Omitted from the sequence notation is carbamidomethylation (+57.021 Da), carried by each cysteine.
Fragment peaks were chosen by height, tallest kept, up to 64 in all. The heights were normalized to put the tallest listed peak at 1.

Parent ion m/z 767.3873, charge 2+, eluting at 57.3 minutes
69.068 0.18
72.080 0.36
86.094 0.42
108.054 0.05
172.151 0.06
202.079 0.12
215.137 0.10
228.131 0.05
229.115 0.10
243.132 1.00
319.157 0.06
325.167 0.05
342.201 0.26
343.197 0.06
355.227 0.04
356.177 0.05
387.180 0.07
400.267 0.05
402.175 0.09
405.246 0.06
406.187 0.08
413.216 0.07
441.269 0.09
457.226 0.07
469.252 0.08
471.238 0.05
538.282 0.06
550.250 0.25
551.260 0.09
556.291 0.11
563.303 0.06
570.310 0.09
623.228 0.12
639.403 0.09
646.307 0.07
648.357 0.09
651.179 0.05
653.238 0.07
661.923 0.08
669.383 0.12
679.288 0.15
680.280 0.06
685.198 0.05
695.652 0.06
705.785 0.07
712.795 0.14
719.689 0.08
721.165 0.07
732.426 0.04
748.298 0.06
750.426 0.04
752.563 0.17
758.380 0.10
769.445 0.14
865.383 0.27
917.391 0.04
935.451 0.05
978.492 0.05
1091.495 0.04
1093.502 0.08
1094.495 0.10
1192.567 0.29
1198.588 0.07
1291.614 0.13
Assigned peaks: 72.080 is imm(V); 86.094 is imm(L/I); 215.137 is a2; 229.115 is internal EV; 243.132 is b2; 319.157 is y3; 342.201 is b3; 406.187 is y4; 441.269 is b4; 538.282 is b5-H2O; 550.250 is y6; 556.291 is b5; 669.383 is b6; 679.288 is y7; 748.298 is y8-H2O; 750.426 is b7-H2O; 758.380 is parent-H2O++; 865.383 is y9; 978.492 is y10; 1093.502 is y11; 1192.567 is y12; 1291.614 is y13
Assignment: IEVVDLVSEGSSGDK
Conf.: high
Modifications: none
Formula: C64H108N16O27
Monoisotopic mass: 1532.7570 Da
Matched intensity: 57%
Precursor neutral mass: 1532.760 Da
Residues whose order the peaks leave open: I1-E2, V7-S8, G10-S11, G13-K15

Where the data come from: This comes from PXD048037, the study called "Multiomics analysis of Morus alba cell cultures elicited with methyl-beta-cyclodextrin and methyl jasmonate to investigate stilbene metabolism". Sample species: Morus alba. Sample conditions: material: suspension culture cells; extract: total protein, phenol extraction, tryptic digest; time: 72 h. Peptides were produced with trypsin as the protease. Mass spectrometer: 6550 iFunnel Q-TOF LC/MS. Fragmentation method: CID.